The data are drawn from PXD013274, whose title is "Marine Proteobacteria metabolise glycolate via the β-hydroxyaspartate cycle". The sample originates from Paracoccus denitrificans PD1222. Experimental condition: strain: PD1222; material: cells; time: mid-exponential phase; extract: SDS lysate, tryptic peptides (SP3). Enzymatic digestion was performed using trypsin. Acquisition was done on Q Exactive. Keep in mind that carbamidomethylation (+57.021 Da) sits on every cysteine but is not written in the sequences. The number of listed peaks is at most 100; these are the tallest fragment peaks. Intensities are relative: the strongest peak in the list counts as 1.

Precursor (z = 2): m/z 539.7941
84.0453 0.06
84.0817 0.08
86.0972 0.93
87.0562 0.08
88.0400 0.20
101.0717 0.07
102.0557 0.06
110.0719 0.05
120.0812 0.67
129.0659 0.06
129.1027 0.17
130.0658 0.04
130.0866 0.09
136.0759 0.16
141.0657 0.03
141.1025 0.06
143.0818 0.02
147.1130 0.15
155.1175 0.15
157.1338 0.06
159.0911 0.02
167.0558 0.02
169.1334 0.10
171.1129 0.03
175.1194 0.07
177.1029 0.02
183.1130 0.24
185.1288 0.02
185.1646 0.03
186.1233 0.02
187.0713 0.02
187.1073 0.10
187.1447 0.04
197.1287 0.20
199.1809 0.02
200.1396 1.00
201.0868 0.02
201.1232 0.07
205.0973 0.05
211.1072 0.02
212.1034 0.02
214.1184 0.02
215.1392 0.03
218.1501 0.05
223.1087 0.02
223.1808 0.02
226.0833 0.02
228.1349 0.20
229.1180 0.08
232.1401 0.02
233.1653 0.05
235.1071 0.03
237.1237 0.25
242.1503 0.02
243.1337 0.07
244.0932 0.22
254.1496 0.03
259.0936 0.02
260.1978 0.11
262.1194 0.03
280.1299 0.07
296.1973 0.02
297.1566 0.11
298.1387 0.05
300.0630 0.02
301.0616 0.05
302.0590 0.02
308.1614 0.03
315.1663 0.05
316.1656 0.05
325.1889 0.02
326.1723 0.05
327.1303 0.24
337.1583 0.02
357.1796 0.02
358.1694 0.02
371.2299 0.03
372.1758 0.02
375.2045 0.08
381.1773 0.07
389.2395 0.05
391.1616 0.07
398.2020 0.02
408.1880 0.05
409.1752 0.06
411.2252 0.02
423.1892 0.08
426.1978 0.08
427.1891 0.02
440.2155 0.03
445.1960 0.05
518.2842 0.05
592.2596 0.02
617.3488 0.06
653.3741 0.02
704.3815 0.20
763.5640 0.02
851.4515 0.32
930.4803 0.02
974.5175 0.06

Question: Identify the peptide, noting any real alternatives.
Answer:
1) NLFSVEELK, probability 99%

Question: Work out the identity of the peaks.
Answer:
84.0453,imm. E-H2O
84.0817,imm. K-NH3
86.0972,imm. L/I
87.0562,a1
102.0557,imm. E
120.0812,imm. F
129.1027,y1-H2O
130.0866,y1-NH3
147.1130,y1
187.1073,internal SV
200.1396,a2
201.1232,internal VE-CO
211.1072,b2-NH3
215.1392,internal EL-CO
228.1349,b2
229.1180,internal VE
235.1071,internal FS
243.1337,internal EL
259.0936,internal EE
260.1978,y2
371.2299,y3-H2O
372.1758,internal EEL
375.2045,b3
389.2395,y3
445.1960,internal SVEE
518.2842,y4
617.3488,y5
704.3815,y6
851.4515,y7

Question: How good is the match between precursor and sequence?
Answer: That is an error of +2.8 ppm, since the calculated m/z is 539.7926.

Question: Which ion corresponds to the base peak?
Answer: The ion observed at m/z 200.1396 is a2. It represents the first 2 residues (NL), charge 1+, minus CO.

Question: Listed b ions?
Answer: b2 and b3.

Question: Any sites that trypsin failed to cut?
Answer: The peptide contains none.